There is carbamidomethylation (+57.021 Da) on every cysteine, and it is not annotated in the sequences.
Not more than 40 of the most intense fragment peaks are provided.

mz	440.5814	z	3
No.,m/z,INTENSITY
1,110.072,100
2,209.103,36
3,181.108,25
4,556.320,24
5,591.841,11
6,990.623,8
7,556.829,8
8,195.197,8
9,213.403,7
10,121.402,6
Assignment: HAVASVAQRPGAR - possible
Precursor neutral mass: 1318.722 Da
Labelled peaks: 110.07 -> imm. H, 181.11 -> a2, 209.10 -> b2, 556.32 -> y11^2, 591.84 -> y12^2

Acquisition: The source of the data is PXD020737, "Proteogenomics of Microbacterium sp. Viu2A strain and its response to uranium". Species sampled: Microbacterium sp. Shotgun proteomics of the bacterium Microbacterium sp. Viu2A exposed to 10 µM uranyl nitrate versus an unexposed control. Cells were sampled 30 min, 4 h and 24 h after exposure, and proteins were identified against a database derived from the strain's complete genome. Conditions of this sample: strain: Viu2A. Enzymatic digestion was performed using trypsin. Analysis was carried out on Q Exactive HF.